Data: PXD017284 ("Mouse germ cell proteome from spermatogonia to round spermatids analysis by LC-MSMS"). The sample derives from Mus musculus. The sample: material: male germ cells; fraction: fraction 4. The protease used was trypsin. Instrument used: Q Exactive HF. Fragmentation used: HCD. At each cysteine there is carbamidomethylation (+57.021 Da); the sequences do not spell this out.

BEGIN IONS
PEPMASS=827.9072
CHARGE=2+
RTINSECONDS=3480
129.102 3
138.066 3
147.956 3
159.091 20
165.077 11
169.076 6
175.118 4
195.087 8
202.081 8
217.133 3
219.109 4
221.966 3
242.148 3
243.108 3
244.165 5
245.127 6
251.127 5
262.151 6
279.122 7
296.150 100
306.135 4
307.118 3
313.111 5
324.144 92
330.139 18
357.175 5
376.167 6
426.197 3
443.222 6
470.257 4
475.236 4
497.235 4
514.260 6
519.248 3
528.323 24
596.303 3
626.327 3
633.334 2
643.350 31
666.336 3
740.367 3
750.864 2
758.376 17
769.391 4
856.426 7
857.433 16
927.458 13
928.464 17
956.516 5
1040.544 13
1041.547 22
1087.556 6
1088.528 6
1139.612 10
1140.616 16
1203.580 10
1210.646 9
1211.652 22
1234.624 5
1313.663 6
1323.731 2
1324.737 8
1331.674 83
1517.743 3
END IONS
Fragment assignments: y(1)-H2O at 129.102, imm(W) at 159.091, int(PF-CO) at 217.133, y(2) at 244.165, int(PF) at 245.127, a(2) at 296.150, b(2)-H2O at 306.135, b(2) at 324.144, int(PFM) at 376.167, int(PFMV) at 475.236, y(5) at 528.323, y(6)-NH3 at 626.327, y(6) at 643.350, y(12)++ at 666.336, y(7)-H2O at 740.367, y(13)-NH3++ at 750.864, y(7) at 758.376, y(9) at 956.516, y(10) at 1087.556, y(11) at 1234.624, y(12)-H2O at 1313.663, y(12) at 1331.674, y(13) at 1517.743
Putative IDs:
- HWPFMVVN[Deamidated]DAGRPK (99%)
Modifications: deamidation on N8
Molecular formula: C76H111N21O19S
Calculated monoisotopic mass: 1653.8086 Da
Precursor error: -5.3 ppm
Share of listed intensity explained: 58%
Cleavages seen: 9 of 13
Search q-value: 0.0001
Neutral mass: 1653.800 Da
Residues the ladder does not order: A10-R12, P13-K14